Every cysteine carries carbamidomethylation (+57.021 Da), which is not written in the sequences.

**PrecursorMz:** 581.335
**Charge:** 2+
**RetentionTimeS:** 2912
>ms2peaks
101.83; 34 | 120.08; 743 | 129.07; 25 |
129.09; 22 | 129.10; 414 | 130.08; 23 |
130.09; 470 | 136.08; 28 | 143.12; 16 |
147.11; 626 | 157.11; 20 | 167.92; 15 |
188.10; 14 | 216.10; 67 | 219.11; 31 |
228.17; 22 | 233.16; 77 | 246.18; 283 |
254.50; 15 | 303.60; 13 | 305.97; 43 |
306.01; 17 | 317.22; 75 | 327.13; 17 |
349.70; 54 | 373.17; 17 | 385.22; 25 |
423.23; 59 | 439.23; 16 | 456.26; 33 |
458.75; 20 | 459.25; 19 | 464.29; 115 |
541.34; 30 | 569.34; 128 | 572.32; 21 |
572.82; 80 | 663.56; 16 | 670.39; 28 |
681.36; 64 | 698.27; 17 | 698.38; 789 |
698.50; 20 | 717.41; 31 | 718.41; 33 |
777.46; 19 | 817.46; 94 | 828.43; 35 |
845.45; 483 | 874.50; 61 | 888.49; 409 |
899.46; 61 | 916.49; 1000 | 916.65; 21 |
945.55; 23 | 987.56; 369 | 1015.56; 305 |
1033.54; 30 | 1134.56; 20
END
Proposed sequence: RVEAIEFAVK [confident]
Calculated mass: 1160.6554 Da
Intensity explained: 89%
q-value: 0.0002
Protein match: Putative pyruvate, phosphate dikinase regulatory protein (CD630_24110, Q181Z6)
Residues: 124-133
Measured neutral mass: 1160.655 Da
Stretches of unproven order: R1-E3
Fragment assignments: 147.11 = y1 | 246.18 = y2 | 317.22 = y3 | 464.29 = y4 | 777.46 = y7 | 385.22 = b3 | 456.26 = b4 | 569.34 = b5 | 698.38 = b6 | 349.70 = b6 2+ | 845.45 = b7 | 423.23 = b7 2+ | 916.49 = b8 | 458.75 = b8 2+ | 1015.56 = b9 | 129.10 = y1-H2O | 130.09 = y1-NH3 | 228.17 = y2-H2O | 888.49 = y8-H2O | 987.56 = y9-H2O | 439.23 = b4-NH3 | 681.36 = b6-NH3 | 828.43 = b7-NH3 | 899.46 = b8-NH3 | 670.39 = a6 | 817.46 = a7 | 572.82 = p-NH3 2+ | 219.11 = int(FA) | 120.08 = Imm-F

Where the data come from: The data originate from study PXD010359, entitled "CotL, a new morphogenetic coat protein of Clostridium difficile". Source organism: Clostridioides difficile 630. Proteolysis was carried out with trypsin. Tandem mass spectra were obtained on Q Exactive HF by means of HCD fragmentation.